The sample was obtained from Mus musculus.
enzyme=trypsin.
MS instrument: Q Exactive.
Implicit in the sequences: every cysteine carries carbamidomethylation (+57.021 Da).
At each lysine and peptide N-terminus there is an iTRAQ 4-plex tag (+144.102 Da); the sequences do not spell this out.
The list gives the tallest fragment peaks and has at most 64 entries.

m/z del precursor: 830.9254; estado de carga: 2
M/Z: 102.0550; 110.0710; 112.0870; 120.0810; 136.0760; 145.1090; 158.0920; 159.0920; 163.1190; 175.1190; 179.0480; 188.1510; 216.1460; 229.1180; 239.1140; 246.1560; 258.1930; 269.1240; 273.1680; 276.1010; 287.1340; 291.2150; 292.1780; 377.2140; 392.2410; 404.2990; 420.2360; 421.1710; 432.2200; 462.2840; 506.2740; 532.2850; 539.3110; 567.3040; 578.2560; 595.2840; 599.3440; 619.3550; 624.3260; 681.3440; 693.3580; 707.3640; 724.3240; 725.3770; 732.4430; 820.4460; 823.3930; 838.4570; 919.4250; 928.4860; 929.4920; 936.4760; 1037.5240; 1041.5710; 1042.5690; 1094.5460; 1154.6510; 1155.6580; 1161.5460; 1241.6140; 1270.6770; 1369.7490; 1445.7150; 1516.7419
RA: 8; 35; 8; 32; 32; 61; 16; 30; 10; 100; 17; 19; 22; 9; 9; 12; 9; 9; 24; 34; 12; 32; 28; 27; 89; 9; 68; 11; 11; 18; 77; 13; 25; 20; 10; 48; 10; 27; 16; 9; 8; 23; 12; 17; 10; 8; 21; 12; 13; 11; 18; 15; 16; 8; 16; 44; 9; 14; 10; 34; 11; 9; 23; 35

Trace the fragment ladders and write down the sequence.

The 2+ precursor at m/z 830.9254 corresponds to a neutral mass of 1659.836 Da.

Beginning at water plus a proton (19.018), read the y ions from the C-terminus:
y1 175.1190: +156.1012 = R
y? 432.2200: +257.1010 = a gap that may be A + W, or C(+57.02) + P, or E + Q (this step gives no order)
y? 595.2840: +163.0640 = Y
y? 724.3240: +129.0400 = E
y? 823.3930: +99.0690 = V
y? 936.4760: +113.0830 = L/I
y? 1037.5240: +101.0480 = T
y? 1094.5460: +57.0220 = G
y? 1241.6140: +147.0680 = F
y? 1445.7150: +204.1010 = a gap that may be F + G (this step gives no order)
Intact peptide (MH+) less the final y ion: 215.13 = A with the terminal +144.10

Reading from the N-terminal end, the b series starts at a proton (1.007):
b1 216.1460: +215.1387 = A with the terminal +144.10
b2 273.1680: +57.0220 = G
b3 420.2360: +147.0680 = F
b4 567.3040: +147.0680 = F
b5 624.3260: +57.0220 = G
b6 725.3770: +101.0510 = T
b7 838.4570: +113.0800 = L/I

Together the steps give AGFFGTLVEY<gap 257.1010>R, with each open stretch written as its mass. Read L as L or I.

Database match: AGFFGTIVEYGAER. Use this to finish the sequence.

257.1010: GAE, 257.101 by calculation
The whole peptide comes to 1659.838 Da, against 1659.836 measured.

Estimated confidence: 0.99
Labelled peaks:
Imm-E 102.06
Imm-R-NH3 112.09
Imm-F 120.08
Imm-Y 136.08
cleaved tag 145.11
y1-NH3+ 158.09
y1+ 175.12
a1+ 188.15
b1+ 216.15
int(VE) 229.12
b2+ 273.17
y2-NH3+ 287.13
a3+ 392.24
b3+ 420.24
int(EYGA) 421.17
y4+ 432.22
a4+ 539.31
b4+ 567.30
y5-NH3+ 578.26
y5+ 595.28
b5+ 624.33
b6-H2O+ 707.36
y6+ 724.32
b6+ 725.38
b7-H2O+ 820.45
y7+ 823.39
b7+ 838.46
y8+ 936.48
y9+ 1037.52
y10+ 1094.55
y11+ 1241.61
y13+ 1445.72